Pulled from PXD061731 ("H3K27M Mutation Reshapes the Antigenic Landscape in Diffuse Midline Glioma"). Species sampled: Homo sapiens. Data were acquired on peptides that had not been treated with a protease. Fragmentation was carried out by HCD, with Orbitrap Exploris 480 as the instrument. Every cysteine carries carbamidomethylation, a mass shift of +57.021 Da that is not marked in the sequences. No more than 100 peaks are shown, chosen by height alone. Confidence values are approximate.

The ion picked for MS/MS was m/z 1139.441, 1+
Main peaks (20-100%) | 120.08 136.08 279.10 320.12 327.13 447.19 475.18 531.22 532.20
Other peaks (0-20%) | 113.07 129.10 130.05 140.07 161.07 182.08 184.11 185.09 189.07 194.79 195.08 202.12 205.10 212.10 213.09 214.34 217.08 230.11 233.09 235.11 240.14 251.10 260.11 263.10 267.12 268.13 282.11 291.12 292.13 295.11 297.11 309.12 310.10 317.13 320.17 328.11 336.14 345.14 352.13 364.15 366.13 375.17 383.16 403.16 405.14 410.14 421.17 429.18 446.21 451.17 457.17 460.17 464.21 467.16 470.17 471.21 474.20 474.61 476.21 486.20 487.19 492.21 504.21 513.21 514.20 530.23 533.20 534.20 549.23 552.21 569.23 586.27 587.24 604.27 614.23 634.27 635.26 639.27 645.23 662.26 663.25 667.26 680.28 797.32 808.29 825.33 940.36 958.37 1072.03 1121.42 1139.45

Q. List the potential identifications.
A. QTDFGMYDY 99%

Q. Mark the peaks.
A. imm(F) at 120.08, imm(Y) at 136.08, internal GM-CO at 161.07, y1 at 182.08, internal GM at 189.07, a2 at 202.12, internal FG at 205.10, internal TD at 217.08, b2 at 230.11, internal DF-CO at 235.11, internal DF at 263.10, internal MY-CO at 267.12, y2-H2O at 279.10, internal MY at 295.11, y2 at 297.11, internal DFG at 320.12, internal FGM at 336.14, b3 at 345.14, internal GMY at 352.13, internal TDF at 364.15, internal MYD at 410.14, internal TDFG at 421.17, internal DFGM at 451.17, y3 at 460.17, internal GMYD at 467.16, b4-H2O at 474.20, b4-NH3 at 475.18, b4 at 492.21, b5-H2O at 531.22, b5-NH3 at 532.20, b5-NH3 iso1 at 533.20, b5 at 549.23, b6-H2O at 662.26, b6-NH3 at 663.25, b6 at 680.28, b7-H2O at 825.33, b8-H2O at 940.36, b8 at 958.37, precursor-H2O at 1121.42

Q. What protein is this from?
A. Putative phosphatidylinositol 4-kinase alpha-like protein P2 (PI4KAP2, A4QPH2), residues 398 to 406 (other genes whose proteins hold it: 1).

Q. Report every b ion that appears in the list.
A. b2, b3, b4, b5, b6 and b8.

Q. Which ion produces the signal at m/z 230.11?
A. The peak at m/z 230.11 is assigned to b2, which represents the first 2 residues (QT), charge 1+.